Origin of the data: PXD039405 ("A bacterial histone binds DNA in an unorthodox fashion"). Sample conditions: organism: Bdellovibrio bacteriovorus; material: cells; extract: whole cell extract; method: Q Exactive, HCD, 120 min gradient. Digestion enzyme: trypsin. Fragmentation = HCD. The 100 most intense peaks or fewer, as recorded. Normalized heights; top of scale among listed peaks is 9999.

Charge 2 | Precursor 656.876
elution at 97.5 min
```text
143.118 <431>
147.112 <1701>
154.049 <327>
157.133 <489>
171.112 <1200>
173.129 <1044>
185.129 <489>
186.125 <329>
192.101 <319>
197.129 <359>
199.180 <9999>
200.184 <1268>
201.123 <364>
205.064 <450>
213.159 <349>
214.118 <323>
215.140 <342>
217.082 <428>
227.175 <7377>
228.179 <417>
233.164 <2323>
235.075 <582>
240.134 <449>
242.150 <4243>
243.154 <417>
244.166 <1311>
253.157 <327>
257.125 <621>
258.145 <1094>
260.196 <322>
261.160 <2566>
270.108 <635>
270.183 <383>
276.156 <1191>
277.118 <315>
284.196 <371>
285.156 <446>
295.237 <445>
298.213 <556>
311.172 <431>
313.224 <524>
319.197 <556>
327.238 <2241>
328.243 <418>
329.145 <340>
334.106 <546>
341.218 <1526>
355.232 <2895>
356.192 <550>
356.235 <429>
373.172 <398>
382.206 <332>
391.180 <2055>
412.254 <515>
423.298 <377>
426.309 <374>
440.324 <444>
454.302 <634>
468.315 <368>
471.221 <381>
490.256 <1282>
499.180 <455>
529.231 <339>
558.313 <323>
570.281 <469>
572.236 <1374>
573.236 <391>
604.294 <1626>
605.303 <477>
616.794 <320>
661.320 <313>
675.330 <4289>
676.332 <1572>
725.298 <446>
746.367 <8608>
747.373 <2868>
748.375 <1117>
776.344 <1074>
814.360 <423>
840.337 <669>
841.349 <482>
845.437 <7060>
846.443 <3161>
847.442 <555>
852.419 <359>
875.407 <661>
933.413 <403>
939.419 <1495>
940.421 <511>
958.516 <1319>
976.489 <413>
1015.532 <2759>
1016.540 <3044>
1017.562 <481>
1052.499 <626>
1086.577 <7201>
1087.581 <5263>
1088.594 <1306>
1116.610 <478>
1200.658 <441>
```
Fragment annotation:
147.11  y1
276.16  y2
391.18  y3
490.26  y4
604.29  y5
675.33  y6
746.37  y7
845.44  y8
958.52  y9
1015.53  y10
1086.58  y11
227.18  b2
298.21  b3
355.23  b4
468.32  b5
258.15  y2-18
373.17  y3-18
199.18  a2
327.24  a4
440.32  a5
143.12  internal GL-28
157.13  internal LA-28
171.11  internal GL
185.13  internal LA
186.13  internal NV-28
213.16  internal LV
214.12  internal NV
242.15  internal LAG
257.13  internal AAN
270.18  internal GLV
284.20  internal LVA
285.16  internal ANV
329.15  internal NVD
341.22  internal AGLV
356.19  internal VAAN
200.18  a2 iso1
228.18  b2 iso1
243.15  internal LAG iso1
328.24  a4 iso1
356.24  b4 iso1
605.30  y5 iso1
676.33  y6 iso1
747.37  y7 iso1
748.38  y7 iso2
846.44  y8 iso1
847.44  y8 iso2
1016.54  y10 iso1
1087.58  y11 iso1
1088.59  y11 iso2
Proposed sequence: ILAGLVAANVDEK
Assignment confidence: 0.99
Runners-up: none in contention
Modified residues: none
Monoisotopic mass: 1311.7398 Da
Share of listed intensity explained: 76%
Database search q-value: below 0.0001
Species: Bdellovibrio bacteriovorus
Precursor neutral mass: 1311.737 Da
Stretches of unproven order: none